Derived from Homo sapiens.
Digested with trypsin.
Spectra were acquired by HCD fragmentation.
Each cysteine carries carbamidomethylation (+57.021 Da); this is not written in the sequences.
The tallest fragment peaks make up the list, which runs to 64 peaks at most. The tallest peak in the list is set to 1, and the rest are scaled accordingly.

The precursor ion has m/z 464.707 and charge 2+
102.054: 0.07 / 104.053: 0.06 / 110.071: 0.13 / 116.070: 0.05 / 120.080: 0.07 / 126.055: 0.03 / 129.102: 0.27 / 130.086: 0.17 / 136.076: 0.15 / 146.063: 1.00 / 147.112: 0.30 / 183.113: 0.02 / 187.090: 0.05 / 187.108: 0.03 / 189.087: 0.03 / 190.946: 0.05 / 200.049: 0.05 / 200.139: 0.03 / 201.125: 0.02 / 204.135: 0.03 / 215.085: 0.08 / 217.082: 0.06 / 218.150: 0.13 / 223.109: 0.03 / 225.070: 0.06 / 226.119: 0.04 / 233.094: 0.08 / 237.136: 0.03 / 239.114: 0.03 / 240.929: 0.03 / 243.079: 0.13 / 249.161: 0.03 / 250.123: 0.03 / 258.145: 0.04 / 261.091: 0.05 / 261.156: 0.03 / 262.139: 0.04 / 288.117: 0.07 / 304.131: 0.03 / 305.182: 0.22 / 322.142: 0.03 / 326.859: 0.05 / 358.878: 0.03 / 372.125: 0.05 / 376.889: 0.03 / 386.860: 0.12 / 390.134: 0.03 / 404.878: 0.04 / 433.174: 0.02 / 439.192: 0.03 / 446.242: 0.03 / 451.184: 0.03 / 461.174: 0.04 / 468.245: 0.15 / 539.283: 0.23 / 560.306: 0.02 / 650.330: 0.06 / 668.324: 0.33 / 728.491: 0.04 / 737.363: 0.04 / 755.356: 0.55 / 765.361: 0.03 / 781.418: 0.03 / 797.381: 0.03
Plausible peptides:
#1 (ac)-MSEAYSAK (confident)
Calculated mass: 927.4008 Da | Matched intensity: 74% | Protein's organism: Homo sapiens | Order not shown by the fragments: none
Marked peaks: 102.054 immonium E, 104.053 immonium M, 129.102 y1-H2O, 130.086 y1-NH3, 136.076 immonium Y, 146.063 a1, 147.112 y1, 189.087 internal-SE-CO, 200.139 y2-H2O, 201.125 y2-NH3, 217.082 internal-SE, 218.150 y2, 233.094 a2, 243.079 b2-H2O, 261.091 b2, 288.117 internal-SEA, 304.131 internal-AYS-H2O, 305.182 y3, 322.142 internal-AYS, 372.125 b3-H2O, 390.134 b3, 433.174 a4, 451.184 internal-SEAY, 461.174 b4, 468.245 y4, 539.283 y5, 668.324 y6, 755.356 y7